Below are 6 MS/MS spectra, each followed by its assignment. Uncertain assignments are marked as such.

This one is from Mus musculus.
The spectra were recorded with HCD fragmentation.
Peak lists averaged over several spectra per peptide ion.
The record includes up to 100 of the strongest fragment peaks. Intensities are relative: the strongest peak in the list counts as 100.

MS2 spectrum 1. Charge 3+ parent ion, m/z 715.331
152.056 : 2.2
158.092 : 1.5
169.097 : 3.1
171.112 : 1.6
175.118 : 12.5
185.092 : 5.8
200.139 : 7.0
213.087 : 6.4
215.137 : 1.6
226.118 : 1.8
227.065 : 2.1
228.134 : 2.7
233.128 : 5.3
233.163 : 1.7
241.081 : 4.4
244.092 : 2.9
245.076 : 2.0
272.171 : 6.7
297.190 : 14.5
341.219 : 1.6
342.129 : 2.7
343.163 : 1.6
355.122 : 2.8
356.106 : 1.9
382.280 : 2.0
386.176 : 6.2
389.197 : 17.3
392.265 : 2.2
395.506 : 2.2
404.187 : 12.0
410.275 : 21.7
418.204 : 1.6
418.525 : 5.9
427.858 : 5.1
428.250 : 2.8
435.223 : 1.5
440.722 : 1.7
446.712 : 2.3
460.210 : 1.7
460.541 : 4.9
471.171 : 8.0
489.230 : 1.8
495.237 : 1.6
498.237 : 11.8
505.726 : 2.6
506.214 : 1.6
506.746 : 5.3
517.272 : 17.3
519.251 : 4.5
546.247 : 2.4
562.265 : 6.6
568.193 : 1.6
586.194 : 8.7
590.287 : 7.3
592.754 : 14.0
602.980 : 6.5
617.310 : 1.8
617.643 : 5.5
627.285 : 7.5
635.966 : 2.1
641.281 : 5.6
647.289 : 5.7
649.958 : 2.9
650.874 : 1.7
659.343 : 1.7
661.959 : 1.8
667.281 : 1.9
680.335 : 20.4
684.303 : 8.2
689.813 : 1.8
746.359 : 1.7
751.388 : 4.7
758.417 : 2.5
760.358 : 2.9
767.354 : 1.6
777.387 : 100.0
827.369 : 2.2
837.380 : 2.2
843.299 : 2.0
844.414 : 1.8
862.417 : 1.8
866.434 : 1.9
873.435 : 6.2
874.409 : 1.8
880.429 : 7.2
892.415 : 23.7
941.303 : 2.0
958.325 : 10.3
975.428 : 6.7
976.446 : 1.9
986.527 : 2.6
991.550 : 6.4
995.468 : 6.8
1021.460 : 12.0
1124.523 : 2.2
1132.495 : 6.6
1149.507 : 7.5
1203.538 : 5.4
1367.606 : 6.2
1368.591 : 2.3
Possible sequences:
1. PAKIPDEEDQEDPYLNDR (very strong)
Protein match: Fibulin-1 (Fbln1, Q08879)
Interpreted peaks:
* 777.387 = y6
* 892.415 = y7
* 410.275 = b4
* 680.335 = y5
* 389.197 = y6^2
* 517.272 = y4
* 297.190 = b3
* 175.118 = y1
* 404.187 = y3
* 1021.460 = y8
* 498.237 = b9^2
* 586.194 = internal PDEED
* 684.303 = b12^2
* 471.171 = internal PDEE
* 1149.507 = y9
* 880.429 = b8
* 200.139 = internal AK
* 995.468 = b9
* 1132.495 = y9-NH3
* 562.265 = b10^2
* 213.087 = internal PD
* 386.176 = y3-H2O
* 1367.606 = b12
* 185.092 = internal PD-CO
* 751.388 = b7
* 169.097 = b2
* 244.092 = internal DQ
* 760.358 = y6-NH3
* 342.129 = internal PDE
* 228.134 = internal LN
* 1368.591 = b12 iso1
* 446.712 = y7^2
* 392.265 = b4-H2O
* 227.065 = internal DE-H2O
* 245.076 = internal DE
* 382.280 = a4
* 489.230 = b9-H2O^2
* 874.409 = y7-H2O
* 440.722 = b8^2
* 343.163 = internal LND
* 158.092 = y1-NH3

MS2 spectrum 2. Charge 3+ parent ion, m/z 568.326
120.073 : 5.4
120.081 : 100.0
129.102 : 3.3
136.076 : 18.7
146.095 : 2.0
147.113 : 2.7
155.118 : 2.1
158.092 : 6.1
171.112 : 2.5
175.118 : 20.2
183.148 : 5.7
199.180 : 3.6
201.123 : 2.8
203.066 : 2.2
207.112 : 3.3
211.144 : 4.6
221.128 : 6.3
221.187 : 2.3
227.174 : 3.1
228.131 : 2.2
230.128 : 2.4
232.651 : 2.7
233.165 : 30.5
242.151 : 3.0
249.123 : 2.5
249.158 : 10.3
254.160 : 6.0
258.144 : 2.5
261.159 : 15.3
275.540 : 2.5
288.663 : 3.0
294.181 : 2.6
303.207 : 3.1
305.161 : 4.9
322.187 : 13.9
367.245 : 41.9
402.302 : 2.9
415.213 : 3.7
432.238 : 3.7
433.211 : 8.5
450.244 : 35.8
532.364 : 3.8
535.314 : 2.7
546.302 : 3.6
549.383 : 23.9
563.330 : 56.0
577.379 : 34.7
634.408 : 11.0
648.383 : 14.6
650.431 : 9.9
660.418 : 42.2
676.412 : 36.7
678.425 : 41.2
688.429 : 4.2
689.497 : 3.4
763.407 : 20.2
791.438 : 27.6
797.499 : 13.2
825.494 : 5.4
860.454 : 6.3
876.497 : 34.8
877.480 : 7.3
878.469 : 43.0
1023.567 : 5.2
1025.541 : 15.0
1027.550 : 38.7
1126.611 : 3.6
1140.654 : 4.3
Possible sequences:
1. RPLPLTFSDLLQFR (very strong)
Interpreted peaks:
* 120.081 = immonium F
* 563.330 = y4
* 878.469 = y7
* 660.418 = b6-H2O
* 367.245 = b3
* 678.425 = b6
* 1027.550 = b9
* 676.412 = y5
* 450.244 = y3
* 577.379 = b5
* 791.438 = y6
* 549.383 = a5
* 175.118 = y1
* 1025.541 = y8
* 322.187 = y2
* 797.499 = a7
* 650.431 = a6
* 433.211 = y3-NH3
* 860.454 = y7-H2O
* 221.128 = internal TF-CO
* 158.092 = y1-NH3
* 254.160 = b2
* 183.148 = internal PL-CO
* 825.494 = b7
* 305.161 = y2-NH3
* 211.144 = internal PL
* 1140.654 = b10
* 432.238 = y3-H2O
* 546.302 = y4-NH3
* 199.180 = internal LL-CO
* 227.174 = internal LL
* 242.151 = internal LQ
* 232.651 = b4^2
* 249.123 = internal TF
* 203.066 = internal SD

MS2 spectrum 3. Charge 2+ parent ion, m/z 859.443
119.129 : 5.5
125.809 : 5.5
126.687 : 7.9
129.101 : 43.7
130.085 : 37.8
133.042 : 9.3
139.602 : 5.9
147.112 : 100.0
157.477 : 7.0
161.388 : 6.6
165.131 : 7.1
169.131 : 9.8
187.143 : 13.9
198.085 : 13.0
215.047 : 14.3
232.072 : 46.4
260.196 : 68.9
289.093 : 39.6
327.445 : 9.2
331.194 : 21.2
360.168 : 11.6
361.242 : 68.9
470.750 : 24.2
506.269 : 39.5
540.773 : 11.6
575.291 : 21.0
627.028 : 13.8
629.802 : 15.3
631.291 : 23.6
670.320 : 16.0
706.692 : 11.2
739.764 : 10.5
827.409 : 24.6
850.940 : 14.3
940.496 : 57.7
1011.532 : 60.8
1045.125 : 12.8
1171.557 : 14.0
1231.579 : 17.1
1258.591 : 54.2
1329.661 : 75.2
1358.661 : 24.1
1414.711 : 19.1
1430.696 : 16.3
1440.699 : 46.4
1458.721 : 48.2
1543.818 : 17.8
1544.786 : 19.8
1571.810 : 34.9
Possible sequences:
1. EEMARLQQEIETLK (weak)
Interpreted peaks:
* 147.112 = y1
* 260.196 = y2
* 361.242 = y3
* 129.101 = y1-H2O
* 130.085 = y1-NH3
* 670.320 = b11-H2O^2
* 850.940 = precursor-NH3^2

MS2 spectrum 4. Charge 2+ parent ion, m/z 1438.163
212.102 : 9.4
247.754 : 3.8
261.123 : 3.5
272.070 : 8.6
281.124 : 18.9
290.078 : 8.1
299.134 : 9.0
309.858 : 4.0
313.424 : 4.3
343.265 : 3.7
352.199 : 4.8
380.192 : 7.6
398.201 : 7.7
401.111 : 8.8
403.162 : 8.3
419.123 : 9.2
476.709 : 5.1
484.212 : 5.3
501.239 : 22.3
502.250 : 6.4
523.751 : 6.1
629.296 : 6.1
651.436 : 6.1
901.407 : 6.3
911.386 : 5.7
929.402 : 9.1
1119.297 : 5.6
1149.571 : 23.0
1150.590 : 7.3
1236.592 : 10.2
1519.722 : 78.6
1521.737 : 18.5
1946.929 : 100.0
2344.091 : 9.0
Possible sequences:
1. EC(cam)ELPNSVPAC(cam)VPWSPYLFQPNDR (strong)
Protein match: Complement factor I (Cfi, Q61129)
Interpreted peaks:
* 1946.929 = y16
* 1519.722 = y12
* 1149.571 = y9
* 501.239 = y4
* 281.124 = internal PNS-H2O
* 1236.592 = y10
* 212.102 = internal PN
* 419.123 = b3
* 929.402 = b8
* 299.134 = internal PNS
* 2344.091 = y20
* 401.111 = b3-H2O
* 272.070 = b2-H2O
* 403.162 = internal C(cam)EL
* 290.078 = b2
* 398.201 = internal PNSV
* 1150.590 = y9 iso1
* 502.250 = y4 iso1
* 901.407 = a8
* 629.296 = y5
* 911.386 = b8-H2O
* 484.212 = y4-NH3
* 261.123 = internal PY

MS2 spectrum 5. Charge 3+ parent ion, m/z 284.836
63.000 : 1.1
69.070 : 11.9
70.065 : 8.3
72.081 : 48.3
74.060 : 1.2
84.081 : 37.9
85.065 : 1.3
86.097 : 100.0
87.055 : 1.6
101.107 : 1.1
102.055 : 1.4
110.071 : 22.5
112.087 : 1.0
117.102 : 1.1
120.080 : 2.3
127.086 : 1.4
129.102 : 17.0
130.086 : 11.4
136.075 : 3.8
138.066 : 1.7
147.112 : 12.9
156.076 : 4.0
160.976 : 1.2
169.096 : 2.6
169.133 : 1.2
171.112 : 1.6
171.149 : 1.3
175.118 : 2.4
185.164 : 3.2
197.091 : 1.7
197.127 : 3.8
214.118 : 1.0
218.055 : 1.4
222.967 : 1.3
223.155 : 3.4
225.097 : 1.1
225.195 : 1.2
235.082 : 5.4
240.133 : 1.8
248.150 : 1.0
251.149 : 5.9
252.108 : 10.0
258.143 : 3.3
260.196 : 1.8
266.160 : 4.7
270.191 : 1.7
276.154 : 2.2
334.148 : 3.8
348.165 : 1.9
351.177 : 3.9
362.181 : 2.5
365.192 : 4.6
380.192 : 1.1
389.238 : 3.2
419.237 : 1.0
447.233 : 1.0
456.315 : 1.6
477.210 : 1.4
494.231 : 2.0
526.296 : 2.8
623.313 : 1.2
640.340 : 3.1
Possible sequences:
1. IVNHLEK (very strong)
Protein match: Nestin (Nes, Q6P5H2)
Interpreted peaks:
* 86.097 = immonium L/I
* 72.081 = immonium V
* 84.081 = immonium K-NH3
* 110.071 = immonium H
* 129.102 = y1-H2O
* 147.112 = y1
* 130.086 = y1-NH3
* 252.108 = internal NH
* 251.149 = internal HL
* 365.192 = internal NHL
* 351.177 = internal VNH
* 223.155 = internal HL-CO
* 258.143 = y2-H2O
* 185.164 = a2
* 389.238 = y3
* 640.340 = y5
* 526.296 = y4
* 362.181 = internal HLE-H2O
* 276.154 = y2
* 494.231 = internal NHLE
* 87.055 = immonium N
* 102.055 = immonium E
* 74.060 = y1^2
* 623.313 = y5-NH3
* 101.107 = immonium K
* 380.192 = internal HLE
* 214.118 = y5^3
* 447.233 = b4-NH3

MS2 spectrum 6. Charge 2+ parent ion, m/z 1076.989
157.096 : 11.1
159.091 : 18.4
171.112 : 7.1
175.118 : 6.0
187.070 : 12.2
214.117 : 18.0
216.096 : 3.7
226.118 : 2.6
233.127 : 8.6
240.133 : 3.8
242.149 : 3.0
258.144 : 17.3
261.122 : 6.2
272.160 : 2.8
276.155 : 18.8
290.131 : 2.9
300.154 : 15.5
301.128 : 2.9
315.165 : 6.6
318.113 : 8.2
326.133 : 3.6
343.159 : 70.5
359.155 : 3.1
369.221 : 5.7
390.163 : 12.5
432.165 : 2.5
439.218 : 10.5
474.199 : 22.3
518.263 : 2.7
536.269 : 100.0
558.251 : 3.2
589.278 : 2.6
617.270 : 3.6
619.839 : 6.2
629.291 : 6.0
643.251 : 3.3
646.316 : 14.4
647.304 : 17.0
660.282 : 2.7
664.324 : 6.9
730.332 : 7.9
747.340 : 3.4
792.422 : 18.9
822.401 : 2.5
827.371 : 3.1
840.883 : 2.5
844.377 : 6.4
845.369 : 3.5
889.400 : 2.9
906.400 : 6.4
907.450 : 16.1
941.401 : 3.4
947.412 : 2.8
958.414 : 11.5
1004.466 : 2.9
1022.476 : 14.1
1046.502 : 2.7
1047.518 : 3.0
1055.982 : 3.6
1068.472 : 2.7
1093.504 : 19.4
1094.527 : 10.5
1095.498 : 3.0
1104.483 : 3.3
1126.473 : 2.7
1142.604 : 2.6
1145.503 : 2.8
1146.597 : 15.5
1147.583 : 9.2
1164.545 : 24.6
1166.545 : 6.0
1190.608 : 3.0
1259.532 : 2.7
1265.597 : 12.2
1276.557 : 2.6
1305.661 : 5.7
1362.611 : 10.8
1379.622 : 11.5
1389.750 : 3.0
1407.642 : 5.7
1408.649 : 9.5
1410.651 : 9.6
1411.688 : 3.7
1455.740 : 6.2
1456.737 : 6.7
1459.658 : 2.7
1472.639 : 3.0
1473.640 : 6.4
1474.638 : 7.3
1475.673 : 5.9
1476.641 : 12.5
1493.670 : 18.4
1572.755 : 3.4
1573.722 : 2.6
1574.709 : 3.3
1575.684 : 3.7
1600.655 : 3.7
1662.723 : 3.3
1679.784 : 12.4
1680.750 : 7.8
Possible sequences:
1. RGEMWNNTAADDKQPYEK (very strong)
Interpreted peaks:
* 536.269 = y4
* 343.159 = b3
* 1164.545 = y10
* 474.199 = b4
* 1093.504 = y9
* 792.422 = y6
* 276.155 = y2
* 159.091 = immonium W
* 1493.670 = y13
* 258.144 = y2-H2O
* 647.304 = y5-NH3
* 907.450 = y7
* 646.316 = y5-H2O
* 1022.476 = y8
* 1476.641 = y13-NH3
* 390.163 = internal PYE
* 1679.784 = y14
* 1265.597 = y11
* 187.070 = internal GE
* 1379.622 = y12
* 1362.611 = y12-NH3
* 439.218 = y3
* 233.127 = internal PY-CO
* 318.113 = internal GEM
* 664.324 = y5
* 315.165 = a3
* 261.122 = internal PY
* 1475.673 = y13-H2O
* 216.096 = internal NT
* 1600.655 = b14-NH3
* 747.340 = y13^2
* 1662.723 = y14-NH3
* 643.251 = b5-NH3
* 359.155 = internal DDK
* 1472.639 = b13-NH3
* 301.128 = internal WN
* 1004.466 = y8-H2O
* 1068.472 = precursor-NH3^2
* 518.263 = y4-H2O
* 660.282 = b5
* 226.118 = internal QP
* 432.165 = internal MWN